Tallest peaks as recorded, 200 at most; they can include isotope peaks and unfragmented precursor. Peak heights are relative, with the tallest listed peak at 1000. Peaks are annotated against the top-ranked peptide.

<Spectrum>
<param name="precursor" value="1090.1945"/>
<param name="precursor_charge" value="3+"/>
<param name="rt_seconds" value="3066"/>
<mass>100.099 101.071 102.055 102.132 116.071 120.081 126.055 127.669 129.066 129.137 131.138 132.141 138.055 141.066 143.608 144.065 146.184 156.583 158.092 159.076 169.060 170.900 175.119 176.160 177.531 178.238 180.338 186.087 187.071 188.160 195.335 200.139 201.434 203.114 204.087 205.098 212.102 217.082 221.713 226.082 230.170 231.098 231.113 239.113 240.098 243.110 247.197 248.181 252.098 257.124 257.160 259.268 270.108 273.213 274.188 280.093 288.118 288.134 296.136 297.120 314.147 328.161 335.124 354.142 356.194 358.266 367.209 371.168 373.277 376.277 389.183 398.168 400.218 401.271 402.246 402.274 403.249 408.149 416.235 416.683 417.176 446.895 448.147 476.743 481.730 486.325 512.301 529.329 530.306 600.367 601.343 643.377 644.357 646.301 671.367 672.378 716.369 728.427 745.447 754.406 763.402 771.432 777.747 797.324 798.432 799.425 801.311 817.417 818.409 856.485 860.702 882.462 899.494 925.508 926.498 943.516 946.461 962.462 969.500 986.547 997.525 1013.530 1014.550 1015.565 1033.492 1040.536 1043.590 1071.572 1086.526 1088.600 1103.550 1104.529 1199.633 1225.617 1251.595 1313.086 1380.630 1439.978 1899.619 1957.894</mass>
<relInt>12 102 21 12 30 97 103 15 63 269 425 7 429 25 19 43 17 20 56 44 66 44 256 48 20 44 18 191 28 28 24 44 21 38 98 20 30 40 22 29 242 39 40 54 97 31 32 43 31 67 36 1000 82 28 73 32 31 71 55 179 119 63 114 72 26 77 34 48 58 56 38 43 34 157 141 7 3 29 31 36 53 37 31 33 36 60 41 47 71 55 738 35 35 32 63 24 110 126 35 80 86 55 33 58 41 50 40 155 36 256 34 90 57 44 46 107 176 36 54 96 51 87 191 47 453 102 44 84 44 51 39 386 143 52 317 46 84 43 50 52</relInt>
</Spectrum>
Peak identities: 101.071: immonium Q; 102.055: immonium E; 120.081: immonium F; 129.066: internal-AG; 129.137: tag reporter; 131.138: tag reporter; 132.141: tag reporter iso1; 141.066: internal-SA-H2O; 158.092: y1-NH3; 159.076: internal-SA; 175.119: y1; 186.087: internal-GQ; 187.071: internal-DA; 205.098: internal-FG; 217.082: internal-SE; 230.170: intact tag; 231.098: internal-TE; 243.110: internal-QN; 257.124: internal-QQ; 257.160: y2-NH3; 270.108: internal-GTE-H2O; 274.188: y2; 288.118: internal-GTE; 314.147: internal-GQQ; 328.161: internal-AQQ; 356.194: internal-QQV; 358.266: b1; 371.168: internal-QNQ; 402.246: y3; 403.249: y3 iso1; 486.325: b2; 530.306: y4; 600.367: b3; 601.343: y5; 716.369: y6; 728.427: b4; 817.417: y7; 856.485: b5; 925.508: b6-H2O; 926.498: b6-NH3; 943.516: b6; 946.461: y8; 997.525: b7-NH3; 1014.550: b7; 1033.492: y9; 1086.526: y10-H2O; 1104.529: y10; 1251.595: y11; 1380.630: y12
Leading candidate: (+229.16)-KQNQQSAAGQQGQFGTEFASETDAQQVR
Probability: 60%
Runners-up: K(+229.16)QNQQSAAGQQGQFGTEFASETDAQQVR (prob. 35%)
Protein's organism: Bacillus subtilis
Observed mass: 3267.562 Da

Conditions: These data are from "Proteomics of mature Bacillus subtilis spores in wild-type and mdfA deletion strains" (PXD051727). This sample is of Bacillus subtilis PY79 origin. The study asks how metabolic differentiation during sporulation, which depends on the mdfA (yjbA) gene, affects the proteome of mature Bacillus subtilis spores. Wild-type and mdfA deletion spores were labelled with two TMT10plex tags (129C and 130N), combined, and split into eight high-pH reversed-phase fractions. Sample conditions: strain: PY79; material: mature spores; extract: high pH reversed-phase peptide fraction; fraction: 2. Protease for the digest: trypsin. Acquired on Orbitrap Fusion.